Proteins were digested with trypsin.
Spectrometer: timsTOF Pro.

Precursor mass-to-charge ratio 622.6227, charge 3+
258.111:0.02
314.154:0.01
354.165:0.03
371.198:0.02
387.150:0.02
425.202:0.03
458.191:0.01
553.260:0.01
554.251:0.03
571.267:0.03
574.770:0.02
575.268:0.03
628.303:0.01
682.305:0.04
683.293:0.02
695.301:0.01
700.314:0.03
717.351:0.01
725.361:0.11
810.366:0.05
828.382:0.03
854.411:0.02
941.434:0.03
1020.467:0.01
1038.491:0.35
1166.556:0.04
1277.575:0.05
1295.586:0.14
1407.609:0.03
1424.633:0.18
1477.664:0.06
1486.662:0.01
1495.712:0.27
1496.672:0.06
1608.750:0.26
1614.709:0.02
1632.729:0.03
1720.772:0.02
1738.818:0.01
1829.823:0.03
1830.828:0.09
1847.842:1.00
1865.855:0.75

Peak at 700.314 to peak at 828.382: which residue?
The spacing comes out at 128.068. That corresponds to glutamine (Q), residue mass 128.059.

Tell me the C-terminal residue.
That is lysine (K).

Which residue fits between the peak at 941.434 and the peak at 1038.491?
A residue mass of 97.053, that of proline (P), matches the observed gap of 97.057.

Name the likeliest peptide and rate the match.
QEIAEEQPSEPHQESK
Reliability: 0.99

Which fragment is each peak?
258.111 (b2) | 354.165 (b3-NH3) | 371.198 (b3) | 387.150 (internal EEQ) | 425.202 (b4-NH3) | 458.191 (internal AEEQ) | 553.260 (b5-H2O) | 554.251 (b5-NH3) | 571.267 (b5) | 574.770 (y10-H2O++) | 575.268 (y10-NH3++) | 628.303 (y5) | 682.305 (b6-H2O) | 683.293 (b6-NH3) | 700.314 (b6) | 725.361 (y6) | 810.366 (b7-H2O) | 828.382 (b7) | 854.411 (y7) | 941.434 (y8) | 1020.467 (y9-H2O) | 1038.491 (y9) | 1166.556 (y10) | 1277.575 (y11-H2O) | 1295.586 (y11) | 1407.609 (y12-NH3) | 1424.633 (y12) | 1477.664 (y13-H2O) | 1486.662 (b13-NH3) | 1608.750 (y14) | 1614.709 (b14-H2O) | 1632.729 (b14) | 1720.772 (y15-NH3) | 1865.855 (precursor)

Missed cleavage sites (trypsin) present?
None were missed.